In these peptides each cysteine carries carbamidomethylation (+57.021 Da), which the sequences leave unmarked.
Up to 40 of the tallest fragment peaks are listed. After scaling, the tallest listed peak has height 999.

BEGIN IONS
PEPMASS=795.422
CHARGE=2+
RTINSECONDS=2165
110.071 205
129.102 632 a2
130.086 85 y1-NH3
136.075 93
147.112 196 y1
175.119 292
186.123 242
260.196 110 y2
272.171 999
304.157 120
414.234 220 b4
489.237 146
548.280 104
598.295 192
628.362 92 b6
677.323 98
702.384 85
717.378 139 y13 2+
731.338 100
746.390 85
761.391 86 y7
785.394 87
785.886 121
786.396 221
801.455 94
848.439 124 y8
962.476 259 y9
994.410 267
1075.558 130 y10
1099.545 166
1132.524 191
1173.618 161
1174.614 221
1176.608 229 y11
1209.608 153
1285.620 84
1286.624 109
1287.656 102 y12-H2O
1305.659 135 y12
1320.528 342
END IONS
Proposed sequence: VGKETINSSDDALLK
How sure: confident, 99%
Not ruled out: nothing close
Mods: none; Monoisotopic mass: 1588.8308 Da; Share of listed intensity explained: 34%; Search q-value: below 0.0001; Observed mass: 1588.829 Da

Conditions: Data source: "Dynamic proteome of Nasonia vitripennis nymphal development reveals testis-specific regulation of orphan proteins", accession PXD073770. The sample comes from Nasonia vitripennis. Cleaved with trypsin. The experiment used Q Exactive HF as its mass spectrometer.